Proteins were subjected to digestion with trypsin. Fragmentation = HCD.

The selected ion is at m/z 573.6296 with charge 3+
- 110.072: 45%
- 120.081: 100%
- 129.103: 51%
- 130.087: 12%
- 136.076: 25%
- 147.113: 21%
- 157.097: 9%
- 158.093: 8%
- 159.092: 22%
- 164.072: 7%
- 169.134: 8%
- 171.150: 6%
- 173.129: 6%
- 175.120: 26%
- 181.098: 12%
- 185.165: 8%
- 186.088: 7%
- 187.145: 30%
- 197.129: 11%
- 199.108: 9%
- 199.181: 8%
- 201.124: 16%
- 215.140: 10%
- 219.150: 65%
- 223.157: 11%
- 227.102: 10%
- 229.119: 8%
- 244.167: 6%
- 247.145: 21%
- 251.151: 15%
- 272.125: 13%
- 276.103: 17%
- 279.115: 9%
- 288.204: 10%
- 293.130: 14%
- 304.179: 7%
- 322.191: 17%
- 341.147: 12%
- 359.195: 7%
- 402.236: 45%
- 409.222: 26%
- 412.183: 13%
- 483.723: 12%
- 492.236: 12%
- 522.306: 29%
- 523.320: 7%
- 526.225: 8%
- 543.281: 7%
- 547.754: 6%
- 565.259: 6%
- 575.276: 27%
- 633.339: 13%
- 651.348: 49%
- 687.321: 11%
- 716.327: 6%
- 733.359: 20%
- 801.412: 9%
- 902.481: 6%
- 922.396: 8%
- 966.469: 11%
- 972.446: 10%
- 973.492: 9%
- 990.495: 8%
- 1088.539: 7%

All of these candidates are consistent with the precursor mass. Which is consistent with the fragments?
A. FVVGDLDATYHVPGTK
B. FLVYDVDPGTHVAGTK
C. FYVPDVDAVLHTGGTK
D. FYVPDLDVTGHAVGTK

Option A, FVVGDLDATYHVPGTK.

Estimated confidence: 99%
Labelled peaks:
110.07  H immonium
120.08  F immonium
129.10  y1-H2O
130.09  y1-NH3
136.08  Y immonium
147.11  y1
219.15  a2
247.15  b2
251.15  y5²⁺
272.13  VGD internal
402.24  y4
801.41  y7
902.48  y8
973.49  y9
1088.54  y10